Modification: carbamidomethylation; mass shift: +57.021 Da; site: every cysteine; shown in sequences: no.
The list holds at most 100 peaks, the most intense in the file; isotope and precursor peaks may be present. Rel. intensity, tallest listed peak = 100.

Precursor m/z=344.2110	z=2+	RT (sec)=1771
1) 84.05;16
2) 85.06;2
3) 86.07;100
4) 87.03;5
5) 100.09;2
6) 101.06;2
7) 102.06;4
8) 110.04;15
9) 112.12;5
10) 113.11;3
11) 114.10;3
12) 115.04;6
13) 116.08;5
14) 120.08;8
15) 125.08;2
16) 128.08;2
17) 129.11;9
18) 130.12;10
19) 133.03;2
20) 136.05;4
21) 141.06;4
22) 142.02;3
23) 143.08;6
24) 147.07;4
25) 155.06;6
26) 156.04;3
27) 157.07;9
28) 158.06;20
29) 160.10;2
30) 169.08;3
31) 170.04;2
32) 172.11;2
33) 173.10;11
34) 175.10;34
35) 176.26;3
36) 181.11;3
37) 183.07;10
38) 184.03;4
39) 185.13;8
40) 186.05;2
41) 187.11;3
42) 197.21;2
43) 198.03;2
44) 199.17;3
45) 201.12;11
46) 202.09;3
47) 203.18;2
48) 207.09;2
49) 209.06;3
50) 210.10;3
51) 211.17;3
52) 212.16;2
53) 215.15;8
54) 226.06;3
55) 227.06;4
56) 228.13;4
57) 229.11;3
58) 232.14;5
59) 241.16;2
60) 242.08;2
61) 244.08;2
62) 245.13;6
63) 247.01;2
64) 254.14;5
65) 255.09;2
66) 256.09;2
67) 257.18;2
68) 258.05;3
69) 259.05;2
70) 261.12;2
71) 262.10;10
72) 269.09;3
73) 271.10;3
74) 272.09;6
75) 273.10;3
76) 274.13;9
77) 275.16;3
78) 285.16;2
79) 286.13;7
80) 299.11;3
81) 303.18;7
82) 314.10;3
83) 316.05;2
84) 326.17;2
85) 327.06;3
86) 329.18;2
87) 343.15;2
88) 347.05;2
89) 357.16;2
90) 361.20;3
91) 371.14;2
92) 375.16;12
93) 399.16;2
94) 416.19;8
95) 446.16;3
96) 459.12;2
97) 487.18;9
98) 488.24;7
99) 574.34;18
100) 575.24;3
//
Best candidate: LSALAGR (0.99)
Chemical formula: C29H54N10O9; Theoretical neutral mass: 686.4075 Da; Bonds covered: 6 of 6; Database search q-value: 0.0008; Protein match: UDP-N-acetylmuramoyl-L-alanyl-D-glutamate--2,6-diaminopimelate ligase (murE, Q8X9Z2); Order not shown by the fragments: none
Fragment assignments: y(1)-18 157.07; y(1)-17 158.06; a(2) 173.10; y(1) 175.10; b(2)-18 183.07; b(2) 201.12; y(2)-17 215.15; y(2) 232.14; b(3)-18 254.14; b(3) 272.09; y(3) 303.18; y(5) 487.18; y(6) 574.34; y(6) 13C 575.24

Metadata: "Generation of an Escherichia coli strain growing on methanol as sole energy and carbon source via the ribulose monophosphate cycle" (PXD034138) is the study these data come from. Species of origin: Escherichia coli. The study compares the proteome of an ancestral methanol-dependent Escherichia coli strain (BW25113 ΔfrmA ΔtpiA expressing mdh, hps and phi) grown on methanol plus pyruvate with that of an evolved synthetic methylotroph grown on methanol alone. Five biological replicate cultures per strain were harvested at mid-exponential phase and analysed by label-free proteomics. Conditions of this sample: material: cells. Digest: trypsin. Instrument: Orbitrap Fusion Lumos. Fragment masses are of low resolution, good to about 0.5 m/z.